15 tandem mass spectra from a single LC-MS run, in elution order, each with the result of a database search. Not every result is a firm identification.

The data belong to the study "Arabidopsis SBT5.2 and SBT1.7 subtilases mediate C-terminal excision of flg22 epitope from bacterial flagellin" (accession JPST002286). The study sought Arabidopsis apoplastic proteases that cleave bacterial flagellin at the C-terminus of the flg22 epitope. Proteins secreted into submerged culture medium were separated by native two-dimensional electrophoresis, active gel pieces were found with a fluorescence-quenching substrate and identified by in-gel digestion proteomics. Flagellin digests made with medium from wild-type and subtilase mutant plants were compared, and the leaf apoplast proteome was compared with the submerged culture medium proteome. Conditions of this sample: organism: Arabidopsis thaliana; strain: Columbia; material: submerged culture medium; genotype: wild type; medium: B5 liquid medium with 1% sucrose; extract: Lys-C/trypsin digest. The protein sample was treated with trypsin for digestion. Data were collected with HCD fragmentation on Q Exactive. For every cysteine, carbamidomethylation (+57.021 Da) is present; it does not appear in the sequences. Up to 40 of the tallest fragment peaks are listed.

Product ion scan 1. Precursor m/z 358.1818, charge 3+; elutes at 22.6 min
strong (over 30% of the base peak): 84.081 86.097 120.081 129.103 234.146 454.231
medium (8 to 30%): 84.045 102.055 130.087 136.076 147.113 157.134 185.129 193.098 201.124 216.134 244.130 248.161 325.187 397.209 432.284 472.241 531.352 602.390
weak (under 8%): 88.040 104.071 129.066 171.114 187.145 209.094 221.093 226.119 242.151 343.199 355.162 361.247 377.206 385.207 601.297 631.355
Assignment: DKVEFGYSK
Chance of being right: 99%
Calculated monoisotopic mass: 1071.5237 Da
Share of listed intensity explained: 60%
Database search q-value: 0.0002
Stretches of unproven order: D1-K2
Fragment matches:
imm. E-H2O 84.045
imm. K-NH3 84.081
a1+ 88.040
imm. E 102.055
imm. F 120.081
y1-H2O+ 129.103
y1-NH3+ 130.087
imm. Y 136.076
y1+ 147.113
int(GY-CO) 193.098
a2+ 216.134
int(GY) 221.093
b2-H2O+ 226.119
y2+ 234.146
b2+ 244.130
b3-H2O+ 325.187
b3+ 343.199
y3+ 397.209
y4+ 454.231
b4+ 472.241
y5+ 601.297

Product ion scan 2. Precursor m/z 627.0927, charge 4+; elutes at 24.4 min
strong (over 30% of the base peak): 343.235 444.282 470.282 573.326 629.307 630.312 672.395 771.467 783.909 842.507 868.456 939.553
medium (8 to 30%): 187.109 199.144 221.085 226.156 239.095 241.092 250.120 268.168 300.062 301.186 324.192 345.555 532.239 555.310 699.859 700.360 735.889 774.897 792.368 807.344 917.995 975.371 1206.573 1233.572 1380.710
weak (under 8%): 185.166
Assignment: KPEVEEKKEEATPAPAVVETPVK
Chance of being right: 90%
Calculated monoisotopic mass: 2504.3374 Da
Share of listed intensity explained: 68%
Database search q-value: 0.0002
Stretches of unproven order: K1-P2, E3-T12, P13-A14, P21-K23
Fragment matches:
int(VV) 199.144
b2+ 226.156
int(PAV) 268.168
y3+ 343.235
y4+ 444.282
y9++ 470.282
y5-H2O+ 555.310
y5+ 573.326
y6+ 672.395
b12++ 699.859
b12++ iso1 700.360
y7+ 771.467
b14-H2O++ 774.897
b14++ 783.909
y8+ 842.507
y9+ 939.553
b12-H2O+ 1380.710

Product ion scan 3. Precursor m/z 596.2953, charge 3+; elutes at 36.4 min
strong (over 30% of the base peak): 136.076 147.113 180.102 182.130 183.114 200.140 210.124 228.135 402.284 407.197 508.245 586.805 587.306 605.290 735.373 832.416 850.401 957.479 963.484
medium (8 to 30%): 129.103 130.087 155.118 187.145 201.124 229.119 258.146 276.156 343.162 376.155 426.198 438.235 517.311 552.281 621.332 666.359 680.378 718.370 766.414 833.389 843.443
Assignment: IM[+15.9949]DIAGNVNYYDVRK
Chance of being right: 98%
Calculated monoisotopic mass: 1785.8720 Da
Share of listed intensity explained: 20%
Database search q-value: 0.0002
Stretches of unproven order: I1-D3, I4-V8, V13-R14
Fragment matches:
y1-H2O+ 129.103
y1-NH3+ 130.087
imm. Y 136.076
y1+ 147.113
b3+ 376.155
y3+ 402.284
y4+ 517.311
y5+ 680.378
b8-CH4SO+ 766.414
y6+ 843.443
y7+ 957.479

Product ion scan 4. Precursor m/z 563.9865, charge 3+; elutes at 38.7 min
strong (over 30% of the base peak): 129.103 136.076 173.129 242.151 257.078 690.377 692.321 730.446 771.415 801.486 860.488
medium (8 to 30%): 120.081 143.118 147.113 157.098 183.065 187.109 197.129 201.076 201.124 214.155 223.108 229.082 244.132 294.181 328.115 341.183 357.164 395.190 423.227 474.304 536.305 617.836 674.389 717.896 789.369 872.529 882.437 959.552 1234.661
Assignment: GVVSLSSTVAVTDAQKK
Chance of being right: 99%
Calculated monoisotopic mass: 1688.9309 Da
Share of listed intensity explained: 35%
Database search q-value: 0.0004
Stretches of unproven order: G1-V2, S6-T8, A10-V11, T12-D13, A14-K16
Fragment matches:
a2+ 129.103
y1+ 147.113
b2+ 157.098
y4+ 474.304
y12++ 617.836
y13++ 674.389
y6+ 690.377
y14++ 717.896
y8+ 860.488
y9+ 959.552
y12+ 1234.661

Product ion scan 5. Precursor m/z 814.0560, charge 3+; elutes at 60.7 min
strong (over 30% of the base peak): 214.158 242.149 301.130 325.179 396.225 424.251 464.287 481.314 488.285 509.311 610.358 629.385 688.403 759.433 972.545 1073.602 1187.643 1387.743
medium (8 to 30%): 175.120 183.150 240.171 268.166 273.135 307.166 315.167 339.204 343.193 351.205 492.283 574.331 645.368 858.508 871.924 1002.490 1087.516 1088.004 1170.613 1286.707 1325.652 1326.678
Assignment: GPLGNCVFTGDYDREALDATLR
Chance of being right: 60%
Fragment matches:
y1+ 175.120
a3+ 240.171
b3+ 268.166
y6+ 688.403
y7+ 759.433
y15++ 871.924

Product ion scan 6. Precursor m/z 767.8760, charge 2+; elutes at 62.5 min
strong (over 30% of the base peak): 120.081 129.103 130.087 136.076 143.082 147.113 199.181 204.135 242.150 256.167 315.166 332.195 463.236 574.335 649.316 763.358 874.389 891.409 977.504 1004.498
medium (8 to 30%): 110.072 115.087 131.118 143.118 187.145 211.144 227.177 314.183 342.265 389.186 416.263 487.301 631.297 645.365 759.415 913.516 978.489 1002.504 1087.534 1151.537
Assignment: AALQM[+15.9949]LQNWMQGK
Chance of being right: 99%
Calculated monoisotopic mass: 1533.7432 Da
Share of listed intensity explained: 61%
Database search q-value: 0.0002
Stretches of unproven order: none
Fragment matches:
a2+ 115.087
y1-H2O+ 129.103
y1-NH3+ 130.087
b2+ 143.082
y1+ 147.113
y2+ 204.135
int(LQ) 242.150
b3+ 256.167
y3-H2O+ 314.183
y3-NH3+ 315.166
y3+ 332.195
int(LQM[+15.9949]) 389.186
y4+ 463.236
y5+ 649.316
y6+ 763.358
y7-NH3+ 874.389
y7+ 891.409
y8+ 1004.498
y9-CH4SO+ 1087.534
y9+ 1151.537

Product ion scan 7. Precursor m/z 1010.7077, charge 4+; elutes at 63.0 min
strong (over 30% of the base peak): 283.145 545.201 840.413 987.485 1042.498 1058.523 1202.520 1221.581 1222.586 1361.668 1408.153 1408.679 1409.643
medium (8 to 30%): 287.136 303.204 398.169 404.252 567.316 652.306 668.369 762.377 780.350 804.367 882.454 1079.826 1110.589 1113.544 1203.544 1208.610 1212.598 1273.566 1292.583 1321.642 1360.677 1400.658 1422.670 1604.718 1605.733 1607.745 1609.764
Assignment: ETGQM[+15.9949]QLNCFPYLTDNRIHTPSFACCSEVYTVGK
Chance of being right: 90%
Calculated monoisotopic mass: 4038.8009 Da
Share of listed intensity explained: 39%
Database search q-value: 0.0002
Stretches of unproven order: E1-L7, N8-F10, P11-L13, T14-D15, N16-T20, P21-F23, S27-V29, V32-K34
Fragment matches:
int(TGQ) 287.136
y3+ 303.204
b4-H2O+ 398.169
y4+ 404.252
b5-H2O+ 545.201
y5+ 567.316
b7+ 804.367
y8+ 882.454
y9+ 1042.498
y19++ 1113.544
y10+ 1202.520
y21++ 1221.581
y11+ 1273.566
y24++ 1408.153
y14+ 1604.718
y14+ iso1 1605.733
Likely interfering peptide: FYTGETVYAFGDGLSYTK [z=2] - y6+ 668.369, y8+ 840.413, y9+ 987.485, y10+ 1058.523

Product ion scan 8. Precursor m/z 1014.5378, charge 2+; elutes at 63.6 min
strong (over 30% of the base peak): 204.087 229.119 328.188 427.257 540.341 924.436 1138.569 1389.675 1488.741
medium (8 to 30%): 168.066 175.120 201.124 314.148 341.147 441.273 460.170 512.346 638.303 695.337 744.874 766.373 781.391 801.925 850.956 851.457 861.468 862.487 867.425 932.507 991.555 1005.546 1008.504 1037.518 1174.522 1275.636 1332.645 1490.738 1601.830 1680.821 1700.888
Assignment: DLVVLVGGHTIGTAGCGVFR
Chance of being right: 99%
Calculated monoisotopic mass: 2027.0622 Da
Share of listed intensity explained: 79%
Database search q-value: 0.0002
Stretches of unproven order: D1-L2, C16-F19
Fragment matches:
y1+ 175.120
a2+ 201.124
b2+ 229.119
b3+ 328.188
b4+ 427.257
a5+ 512.346
b5+ 540.341
y5+ 638.303
y6+ 695.337
y15++ 744.874
y7+ 766.373
y17++ 850.956
y17++ iso1 851.457
y8+ 867.425
y9+ 924.436
b10+ 991.555
p-H2O++ 1005.546
y10+ 1037.518
y11+ 1138.569
y12+ 1275.636
y13+ 1332.645
y14+ 1389.675
y15+ 1488.741
y16+ 1601.830
y17+ 1700.888

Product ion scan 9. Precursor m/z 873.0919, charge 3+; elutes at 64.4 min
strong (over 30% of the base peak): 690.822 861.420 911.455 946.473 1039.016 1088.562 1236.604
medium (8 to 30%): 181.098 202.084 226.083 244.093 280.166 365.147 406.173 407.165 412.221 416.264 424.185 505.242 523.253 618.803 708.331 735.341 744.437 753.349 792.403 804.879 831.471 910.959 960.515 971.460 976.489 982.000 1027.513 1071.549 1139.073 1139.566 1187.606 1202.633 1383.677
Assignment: ENPTVNAAVILDGSPVTADFRCDR
Chance of being right: 99%
Calculated monoisotopic mass: 2616.2602 Da
Share of listed intensity explained: 60%
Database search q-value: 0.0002
Stretches of unproven order: E1-N2, L11-D12, G13-S14, P15-D19, F20-R24
Fragment matches:
b2-H2O+ 226.083
b2+ 244.093
int(NPTV) 412.221
b4-H2O+ 424.185
b5-H2O+ 523.253
y10++ 618.803
y12++ 690.822
b7-H2O+ 708.331
y5-H2O+ 735.341
y5+ 753.349
y14++ 804.879
y15++ 861.420
y16++ 910.959
y16++ iso1 911.455
y17++ 946.473
y18++ 982.000
y19++ 1039.016
y20++ 1088.562
y21++ 1139.073
y21++ iso1 1139.566
y22++ 1187.606

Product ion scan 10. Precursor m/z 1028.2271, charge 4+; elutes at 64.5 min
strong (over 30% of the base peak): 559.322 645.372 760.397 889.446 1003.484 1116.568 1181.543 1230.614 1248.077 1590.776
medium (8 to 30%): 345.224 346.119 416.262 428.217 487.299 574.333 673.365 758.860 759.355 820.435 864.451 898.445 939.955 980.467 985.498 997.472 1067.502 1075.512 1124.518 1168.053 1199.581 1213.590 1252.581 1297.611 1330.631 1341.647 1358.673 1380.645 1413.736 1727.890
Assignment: SGATNTQLQDSINWVCGQGVDCKPIQAGGSCFNPSSLR
Chance of being right: 90%
Calculated monoisotopic mass: 4108.8789 Da
Share of listed intensity explained: 44%
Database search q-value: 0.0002
Stretches of unproven order: S1-N13, G17-Q18, G19-V20, C22-K23, P24-I25, P34-R38
Fragment matches:
int(CGQ) 346.119
y5+ 559.322
y6+ 673.365
y7+ 820.435
y17++ 939.955
y8+ 980.467
y18++ 997.472
y9+ 1067.502
y20++ 1075.512
y10+ 1124.518
y22++ 1168.053
y11+ 1181.543
y23++ 1248.077
y12+ 1252.581
y24++ 1297.611
b13+ 1330.631
y13+ 1380.645
y15+ 1590.776

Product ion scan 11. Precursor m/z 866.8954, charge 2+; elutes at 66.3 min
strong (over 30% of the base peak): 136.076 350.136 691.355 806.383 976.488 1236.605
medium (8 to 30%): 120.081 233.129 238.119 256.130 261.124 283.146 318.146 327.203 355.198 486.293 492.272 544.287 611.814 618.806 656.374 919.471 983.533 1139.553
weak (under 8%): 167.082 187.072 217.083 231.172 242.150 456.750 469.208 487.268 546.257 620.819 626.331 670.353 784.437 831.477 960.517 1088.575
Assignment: ADYFPYGIDFGGPTGR
Chance of being right: 90%
Calculated monoisotopic mass: 1731.7893 Da
Share of listed intensity explained: 75%
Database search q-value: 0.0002
Stretches of unproven order: A1-D2, G12-R16
Fragment matches:
imm. F 120.081
imm. Y 136.076
b2+ 187.072
int(PY-CO) 233.129
int(GPT-H2O) 238.119
int(GPT) 256.130
int(PY) 261.124
int(PYG) 318.146
b3+ 350.136
y5+ 487.268
y6+ 544.287
int(PYGID) 546.257
y12++ 618.806
y7+ 691.355
y8+ 806.383
y9+ 919.471
y10+ 976.488
y11+ 1139.553
y12+ 1236.605

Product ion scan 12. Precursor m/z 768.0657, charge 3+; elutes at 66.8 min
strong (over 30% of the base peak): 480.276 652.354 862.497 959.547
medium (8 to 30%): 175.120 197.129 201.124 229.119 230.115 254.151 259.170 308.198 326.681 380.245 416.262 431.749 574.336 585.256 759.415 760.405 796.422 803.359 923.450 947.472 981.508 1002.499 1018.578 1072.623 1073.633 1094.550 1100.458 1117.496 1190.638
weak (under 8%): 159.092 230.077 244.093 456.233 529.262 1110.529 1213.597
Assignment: LGFYYTENEILPPLPVGSHR
Chance of being right: 90%
Calculated monoisotopic mass: 2301.1794 Da
Share of listed intensity explained: 61%
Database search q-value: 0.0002
Stretches of unproven order: L1-E9, P13-L14, P15-V16, G17-H19
Fragment matches:
y1+ 175.120
int(PV) 197.129
int(EN) 244.093
int(PVG) 254.151
int(LPP) 308.198
y6++ 326.681
y8++ 431.749
y4+ 456.233
y9++ 480.276
y6+ 652.354
y8+ 862.497
y9+ 959.547
y10+ 1072.623
y10+ iso1 1073.633
b9-NH3+ 1100.458
b9+ 1117.496

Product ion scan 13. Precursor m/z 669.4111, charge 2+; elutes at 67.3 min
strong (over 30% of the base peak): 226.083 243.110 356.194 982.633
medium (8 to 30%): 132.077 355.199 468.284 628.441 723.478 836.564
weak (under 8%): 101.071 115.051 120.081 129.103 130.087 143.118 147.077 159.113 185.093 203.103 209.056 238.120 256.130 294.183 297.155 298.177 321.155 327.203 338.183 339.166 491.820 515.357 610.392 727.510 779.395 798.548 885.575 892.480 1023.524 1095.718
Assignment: QNITINIALIPK
Chance of being right: 60%
Fragment matches:
a1+ 101.071
y1-H2O+ 129.103
y1-NH3+ 130.087
b2-NH3+ 226.083
b2+ 243.110
b3-H2O+ 338.183
b3-NH3+ 339.166
b3+ 356.194
y9++ 491.820
y9+ 982.633
y10+ 1095.718

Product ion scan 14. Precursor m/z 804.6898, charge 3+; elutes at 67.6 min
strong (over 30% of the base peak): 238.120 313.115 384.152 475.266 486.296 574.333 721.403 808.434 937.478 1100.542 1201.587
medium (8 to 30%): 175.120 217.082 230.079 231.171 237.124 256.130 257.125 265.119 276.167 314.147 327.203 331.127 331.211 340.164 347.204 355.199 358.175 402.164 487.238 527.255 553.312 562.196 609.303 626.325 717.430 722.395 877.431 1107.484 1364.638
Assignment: DNTACPANGFYTYESFVQATR
Chance of being right: 99%
Calculated monoisotopic mass: 2411.0488 Da
Share of listed intensity explained: 65%
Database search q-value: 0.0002
Stretches of unproven order: D1-N2, P6-Y11
Fragment matches:
y1+ 175.120
int(ES) 217.082
b2+ 230.079
int(YT-CO) 237.124
int(YT) 265.119
y2+ 276.167
b3-H2O+ 313.115
b3+ 331.127
int(PANG) 340.164
y3+ 347.204
b4-H2O+ 384.152
b4+ 402.164
y4+ 475.266
b5+ 562.196
y5+ 574.333
y6+ 721.403
y7+ 808.434
y8+ 937.478
y9+ 1100.542
y10+ 1201.587

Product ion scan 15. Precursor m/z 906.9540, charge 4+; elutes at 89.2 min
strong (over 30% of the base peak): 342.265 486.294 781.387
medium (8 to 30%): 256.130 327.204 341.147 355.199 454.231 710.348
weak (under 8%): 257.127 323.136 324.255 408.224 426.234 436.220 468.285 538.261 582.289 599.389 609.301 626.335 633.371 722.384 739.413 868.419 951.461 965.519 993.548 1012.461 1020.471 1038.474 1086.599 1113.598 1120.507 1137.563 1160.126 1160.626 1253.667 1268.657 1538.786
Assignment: SPQVAFQCAMWFWNLNVRPVLDQGFGATTRK
Chance of being right: 60%
Fragment matches:
y6+ 633.371
y9+ 965.519
y18++ 993.548
y19++ 1086.599
b10+ 1120.507
y20++ 1160.126
y20++ iso1 1160.626